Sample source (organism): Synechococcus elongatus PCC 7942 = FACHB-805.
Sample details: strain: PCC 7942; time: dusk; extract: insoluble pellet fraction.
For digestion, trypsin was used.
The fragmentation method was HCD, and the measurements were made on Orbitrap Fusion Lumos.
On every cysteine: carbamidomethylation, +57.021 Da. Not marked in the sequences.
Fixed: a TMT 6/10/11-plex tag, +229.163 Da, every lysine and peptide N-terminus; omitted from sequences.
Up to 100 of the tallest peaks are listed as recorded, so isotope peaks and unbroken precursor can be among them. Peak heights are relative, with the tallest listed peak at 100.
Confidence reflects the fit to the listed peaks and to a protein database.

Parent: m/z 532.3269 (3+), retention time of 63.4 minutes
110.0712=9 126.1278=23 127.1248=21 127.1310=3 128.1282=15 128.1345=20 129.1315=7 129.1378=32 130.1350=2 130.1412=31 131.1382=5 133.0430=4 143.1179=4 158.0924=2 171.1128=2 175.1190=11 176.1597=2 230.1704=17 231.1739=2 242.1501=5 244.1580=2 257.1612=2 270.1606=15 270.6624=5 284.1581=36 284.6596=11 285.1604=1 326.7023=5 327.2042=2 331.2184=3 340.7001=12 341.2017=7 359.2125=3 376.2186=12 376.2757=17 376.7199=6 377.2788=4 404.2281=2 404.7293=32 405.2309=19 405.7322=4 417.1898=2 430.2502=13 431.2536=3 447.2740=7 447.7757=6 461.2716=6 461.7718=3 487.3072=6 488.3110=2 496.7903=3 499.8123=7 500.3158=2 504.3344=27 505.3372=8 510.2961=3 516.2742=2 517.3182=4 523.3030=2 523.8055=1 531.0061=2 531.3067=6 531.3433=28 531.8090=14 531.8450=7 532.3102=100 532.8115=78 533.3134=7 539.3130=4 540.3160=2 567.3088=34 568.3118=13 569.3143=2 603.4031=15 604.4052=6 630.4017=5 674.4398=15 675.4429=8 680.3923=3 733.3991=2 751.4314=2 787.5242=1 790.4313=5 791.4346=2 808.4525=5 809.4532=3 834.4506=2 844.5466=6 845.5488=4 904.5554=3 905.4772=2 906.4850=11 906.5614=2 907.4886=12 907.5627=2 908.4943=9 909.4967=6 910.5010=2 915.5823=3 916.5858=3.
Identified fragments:
376.28  y1 +K
504.33  y2 +Q
603.40  y3 +V
674.44  y4 +A
787.52  y5 +L
844.55  y6 +G
915.58  y7 +A
359.21  b1 +E
430.25  b2 +A
567.31  b3 +H
284.16  b3^2
680.39  b4 +L
340.70  b4^2
751.43  b5 +A
376.22  b5^2
808.45  b6 +G
404.73  b6^2
461.27  b7^2 +L
496.79  b8^2 +A
487.31  y2-NH3
244.16  y2-NH3^2
331.22  a1
539.31  a3
143.12  int GL-CO
171.11  int GL
242.15  int LAG
110.07  imm H
230.17  whole tag
126.13  tag reporter
127.12  tag reporter
127.13  tag reporter
128.13  tag reporter
128.13  tag reporter
129.13  tag reporter
129.14  tag reporter
130.14  tag reporter
130.14  tag reporter
131.14  tag reporter
231.17  whole tag 13C
284.66  b3^2 13C
285.16  b3^2 13C2
341.20  b4^2 13C
376.72  b5^2 13C
377.28  y1 13C
405.23  b6^2 13C
405.73  b6^2 13C2
431.25  b2 13C
461.77  b7^2 13C
488.31  y2-NH3 13C
505.34  y2 13C
540.32  a3 13C
568.31  b3 13C
569.31  b3 13C2
604.41  y3 13C
675.44  y4 13C
809.45  b6 13C
845.55  y6 13C
916.59  y7 13C
Best candidate: EAHLAGLAVQK
Confidence: 99%
Chemical formula: C66[13C]8H125N17[15N]2O19 | Calculated mass: 1593.9608 Da | Precursor error: -1.2 ppm | Matched intensity: 59% | Residues the ladder does not order: none